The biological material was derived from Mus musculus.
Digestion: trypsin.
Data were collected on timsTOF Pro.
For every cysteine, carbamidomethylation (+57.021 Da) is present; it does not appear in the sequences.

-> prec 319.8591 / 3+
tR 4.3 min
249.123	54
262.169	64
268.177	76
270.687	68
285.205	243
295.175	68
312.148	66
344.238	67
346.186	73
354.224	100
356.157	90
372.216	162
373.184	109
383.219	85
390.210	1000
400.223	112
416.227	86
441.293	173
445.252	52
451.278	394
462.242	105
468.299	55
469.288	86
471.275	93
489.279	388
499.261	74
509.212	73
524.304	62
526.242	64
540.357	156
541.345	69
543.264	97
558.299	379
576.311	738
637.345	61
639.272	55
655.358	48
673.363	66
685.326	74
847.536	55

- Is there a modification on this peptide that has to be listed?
  Modifications to report: none.

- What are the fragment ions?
  y3 +TNR (390.21), y4 +V (489.28), y5 +S (576.31), y6 +P (673.36), b2 +RK (285.21), b4 +PS (469.29), y3-NH3 (373.18), y5-H2O (558.30), y6-H2O (655.36), b2-NH3 (268.18), b4-H2O (451.28), b7-H2O++ (383.22), a4 (441.29)

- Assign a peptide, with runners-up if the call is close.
  RKPSVTNR
Conf.: near certain

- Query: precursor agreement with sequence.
  Theory gives m/z 319.8578; the error is then +4.1 ppm.

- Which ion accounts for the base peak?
  m/z 390.210 is assigned as y3, that is, the last 3 residues (TNR), charge 1+.

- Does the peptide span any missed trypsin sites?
  The chain stayed uncut after R1, which makes 1.

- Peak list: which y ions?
  y3, y4, y5 and y6.